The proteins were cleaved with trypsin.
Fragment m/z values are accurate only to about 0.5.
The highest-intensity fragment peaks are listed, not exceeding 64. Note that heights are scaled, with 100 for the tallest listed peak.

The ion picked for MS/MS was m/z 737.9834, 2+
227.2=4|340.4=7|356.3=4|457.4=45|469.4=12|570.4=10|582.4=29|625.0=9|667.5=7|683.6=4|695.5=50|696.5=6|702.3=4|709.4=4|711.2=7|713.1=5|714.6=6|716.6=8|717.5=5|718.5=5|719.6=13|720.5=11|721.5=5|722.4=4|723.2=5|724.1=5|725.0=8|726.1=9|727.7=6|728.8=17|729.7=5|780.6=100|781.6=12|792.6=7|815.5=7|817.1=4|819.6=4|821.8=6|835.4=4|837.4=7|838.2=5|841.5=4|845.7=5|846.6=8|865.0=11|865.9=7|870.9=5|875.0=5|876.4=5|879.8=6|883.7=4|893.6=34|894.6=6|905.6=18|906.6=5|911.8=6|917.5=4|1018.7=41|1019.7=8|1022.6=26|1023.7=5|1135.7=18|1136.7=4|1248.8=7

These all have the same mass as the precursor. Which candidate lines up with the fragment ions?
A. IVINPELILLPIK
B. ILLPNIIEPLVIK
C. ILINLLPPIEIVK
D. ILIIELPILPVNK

D = ILIIELPILPVNK.

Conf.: 99%
Fragment annotation: 457.4 is y4, 570.4 is y5, 683.6 is y6, 780.6 is y7, 893.6 is y8, 1022.6 is y9, 1135.7 is y10, 1248.8 is y11, 625.0 is y11++, 227.2 is b2, 340.4 is b3, 582.4 is b5, 695.5 is b6, 792.6 is b7, 905.6 is b8, 1018.7 is b9, 667.5 is a6, 728.8 is p-H2O++, 696.5 is b6 13C, 781.6 is y7 13C, 894.6 is y8 13C, 906.6 is b8 13C, 1019.7 is b9 13C, 1023.7 is y9 13C, 1136.7 is y10 13C